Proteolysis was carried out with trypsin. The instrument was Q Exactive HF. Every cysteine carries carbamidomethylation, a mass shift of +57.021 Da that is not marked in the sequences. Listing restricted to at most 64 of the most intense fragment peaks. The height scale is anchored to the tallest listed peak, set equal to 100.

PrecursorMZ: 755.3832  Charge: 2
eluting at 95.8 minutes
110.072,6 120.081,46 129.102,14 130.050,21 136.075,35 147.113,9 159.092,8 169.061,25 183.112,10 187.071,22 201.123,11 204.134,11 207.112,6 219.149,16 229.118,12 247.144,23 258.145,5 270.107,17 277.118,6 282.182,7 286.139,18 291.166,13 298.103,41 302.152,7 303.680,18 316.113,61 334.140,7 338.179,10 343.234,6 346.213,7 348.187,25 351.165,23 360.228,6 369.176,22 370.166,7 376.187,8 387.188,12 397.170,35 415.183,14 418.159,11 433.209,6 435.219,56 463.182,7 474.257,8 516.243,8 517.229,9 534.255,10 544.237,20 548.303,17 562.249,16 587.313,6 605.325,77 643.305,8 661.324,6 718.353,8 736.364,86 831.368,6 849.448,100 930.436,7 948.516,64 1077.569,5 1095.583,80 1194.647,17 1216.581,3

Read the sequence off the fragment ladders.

The precursor sits at m/z 755.3832 with charge 2+, so the neutral mass is 1508.752 Da.

Take water plus a proton (19.018) as the start and read the y series from the C-terminus:
y1 147.113: +128.095 = K
y2 204.134: +57.021 = G
y3 291.166: +87.032 = S
y4 348.187: +57.021 = G
y5 435.219: +87.032 = S
y6 548.303: +113.084 = L/I
y7 605.325: +57.022 = G
y8 736.364: +131.039 = M
y9 849.448: +113.084 = L/I
y10 948.516: +99.068 = V
y11 1095.583: +147.067 = F
y12 1194.647: +99.064 = V
Subtracting the last y ion from MH+: 315.11 = perhaps E + W (order unknown)

b series read N-terminus first; origin at a proton (1.007):
b ion 187.071: +186.064 = perhaps W, or A + D, or E + G (order unknown)
b ion 316.113: +129.042 = E
b ion 415.183: +99.070 = V
b ion 562.249: +147.066 = F
b ion 661.324: +99.075 = V

Sequence with mass gaps: <gap 186.064>EVFVLMGLSGSGK. Leu and Ile weigh the same, so both are written L.

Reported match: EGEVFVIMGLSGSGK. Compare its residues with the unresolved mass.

186.064 Da is EG, whose residues add up to 186.064.
Whole peptide: calculated 1508.754 Da, measured 1508.752.

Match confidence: confident
Peak annotations:
imm. F: 120.08
y1-H2O: 129.10
y1: 147.11
b2-H2O: 169.06
int LS-H2O: 183.11
b2: 187.07
int LS: 201.12
y2: 204.13
int VF-CO: 219.15
int EV: 229.12
int VF: 247.14
int GLS: 258.15
int GEV: 286.14
y3: 291.17
b3-H2O: 298.10
int IMG: 302.15
b3: 316.11
int VFV: 346.21
y4: 348.19
int FVI: 360.23
int EVF: 376.19
a4: 387.19
b4-H2O: 397.17
b4: 415.18
int GEVF: 433.21
y5: 435.22
a5: 534.26
b5-H2O: 544.24
y6: 548.30
b5: 562.25
y7-H2O: 587.31
y7: 605.33
b6-H2O: 643.31
b6: 661.32
y8-H2O: 718.35
y8: 736.36
y9: 849.45
y10: 948.52
y11-H2O: 1077.57
y11: 1095.58
y12: 1194.65